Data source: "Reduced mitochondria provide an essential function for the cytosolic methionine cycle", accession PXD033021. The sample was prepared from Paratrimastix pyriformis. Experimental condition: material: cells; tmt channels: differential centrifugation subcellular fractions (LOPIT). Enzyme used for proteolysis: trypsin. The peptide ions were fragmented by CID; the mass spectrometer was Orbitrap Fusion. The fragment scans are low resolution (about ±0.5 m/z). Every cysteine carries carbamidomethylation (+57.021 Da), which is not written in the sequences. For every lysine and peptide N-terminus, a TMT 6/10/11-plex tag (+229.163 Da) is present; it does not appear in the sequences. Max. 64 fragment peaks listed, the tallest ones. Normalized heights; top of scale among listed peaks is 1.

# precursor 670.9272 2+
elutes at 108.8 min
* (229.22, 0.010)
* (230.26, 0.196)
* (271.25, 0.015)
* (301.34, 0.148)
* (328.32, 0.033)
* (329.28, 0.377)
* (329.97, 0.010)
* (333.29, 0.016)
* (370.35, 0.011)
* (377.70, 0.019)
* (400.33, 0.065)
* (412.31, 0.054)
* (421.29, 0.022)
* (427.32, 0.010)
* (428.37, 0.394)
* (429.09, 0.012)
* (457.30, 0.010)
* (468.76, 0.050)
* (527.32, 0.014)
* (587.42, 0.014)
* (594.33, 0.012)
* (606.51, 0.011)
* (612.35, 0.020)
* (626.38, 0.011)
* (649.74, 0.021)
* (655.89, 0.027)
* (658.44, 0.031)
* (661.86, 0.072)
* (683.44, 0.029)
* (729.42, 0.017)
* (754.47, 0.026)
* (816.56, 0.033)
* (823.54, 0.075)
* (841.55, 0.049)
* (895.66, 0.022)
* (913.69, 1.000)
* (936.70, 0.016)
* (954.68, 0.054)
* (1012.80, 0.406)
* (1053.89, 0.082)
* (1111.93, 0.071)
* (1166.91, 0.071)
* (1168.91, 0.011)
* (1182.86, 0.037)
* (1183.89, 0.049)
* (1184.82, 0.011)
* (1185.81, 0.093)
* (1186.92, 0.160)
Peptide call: VVPSAASLVIR [high]
Modified residues: only the fixed ones | Chemical formula: C58[13C]4H110N15[15N]O16 | Monoisotopic mass: 1339.8390 Da | Intensity explained: 72% | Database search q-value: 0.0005 | Protein match: 60S ribosomal protein L12-A (PAPYR_9600, A0ABQ8UAS1) | Protein positions: 73-83 | Protein's organism: Paratrimastix pyriformis | Observed mass: 1339.840 Da | Cleavage: one end was not made by the enzyme | Order taken from the database: S4-A5
Explained peaks:
* 301.34 = a1
* 329.28 = b1
* 400.33 = a2
* 428.37 = b2
* 658.44 = y6
* 683.44 = b5
* 754.47 = b6
* 816.56 = y8
* 823.54 = b7-H2O
* 841.55 = b7
* 895.66 = y9-H2O
* 913.69 = y9
* 954.68 = b8
* 1012.80 = y10
* 1053.89 = b9
* 1166.91 = b10